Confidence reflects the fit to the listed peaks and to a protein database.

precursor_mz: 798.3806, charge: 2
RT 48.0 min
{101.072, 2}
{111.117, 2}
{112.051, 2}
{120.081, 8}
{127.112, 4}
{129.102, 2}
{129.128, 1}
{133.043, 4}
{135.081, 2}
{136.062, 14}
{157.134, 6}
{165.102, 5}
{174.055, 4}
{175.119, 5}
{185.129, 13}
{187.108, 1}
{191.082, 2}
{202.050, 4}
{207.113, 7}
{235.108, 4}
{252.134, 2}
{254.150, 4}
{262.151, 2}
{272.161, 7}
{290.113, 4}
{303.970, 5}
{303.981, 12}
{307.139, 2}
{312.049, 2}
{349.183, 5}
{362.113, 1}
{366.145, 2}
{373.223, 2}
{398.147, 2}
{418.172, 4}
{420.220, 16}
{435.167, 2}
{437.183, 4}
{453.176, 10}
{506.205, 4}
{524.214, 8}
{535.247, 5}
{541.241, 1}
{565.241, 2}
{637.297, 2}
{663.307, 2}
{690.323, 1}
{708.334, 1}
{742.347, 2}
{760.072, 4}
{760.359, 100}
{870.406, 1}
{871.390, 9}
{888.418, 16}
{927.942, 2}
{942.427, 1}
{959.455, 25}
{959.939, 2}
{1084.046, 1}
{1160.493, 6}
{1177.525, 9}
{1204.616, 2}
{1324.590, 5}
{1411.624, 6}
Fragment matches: 101.072 [Imm-Q]; 120.081 [Imm-F]; 157.134 [a2]; 175.119 [y1]; 185.129 [b2]; 207.113 [int. SF-CO]; 235.108 [int. SF]; 254.150 [b3-H2O]; 262.151 [y2]; 272.161 [b3]; 290.113 [int. W(diox)A]; 349.183 [y3]; 366.145 [int. FW(diox)]; 418.172 [int. W(diox)AQ]; 420.220 [y4]; 435.167 [int. SFW(diox)-H2O]; 437.183 [int. FW(diox)A]; 453.176 [int. SFW(diox)]; 524.214 [int. ASFW(diox)]; 535.247 [y5]; 565.241 [int. FW(diox)AQ]; 637.297 [b5]; 663.307 [y6]; 690.323 [b6-H2O]; 708.334 [b6]; 742.347 [y7-H2O]; 760.359 [y7]; 870.406 [y8-H2O]; 871.390 [y8-NH3]; 888.418 [y8]; 942.427 [y9-NH3]; 959.455 [y9]; 1160.493 [y10-NH3]; 1177.525 [y10]; 1324.590 [y11]; 1411.624 [y12]
Putative peptide: LASFW(diox)AQPQDASSR
ID confidence: strong
Lower-ranked matches: n/a
PTMs: dioxidation on W5
Error: +5.7 ppm
Share of listed intensity explained: 77%
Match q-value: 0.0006
Source protein: Acylglycerol kinase, mitochondrial (Agk, Q9ESW4)
Protein's organism: Mus musculus
Observed mass: 1594.747 Da

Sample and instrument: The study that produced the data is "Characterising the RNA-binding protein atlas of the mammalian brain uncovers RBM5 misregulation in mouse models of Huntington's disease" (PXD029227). Species: Mus musculus. Sample conditions: material: brain hemisphere dissociated cells; genotype: wild type (R6/2 littermate); treatment: not cross-linked; extract: oligo(dT) pull-down of RNA-bound peptides; method: Q Exactive HF, C18 nanoLC, DDA. The proteins were cleaved with trypsin. Fragmentation = HCD.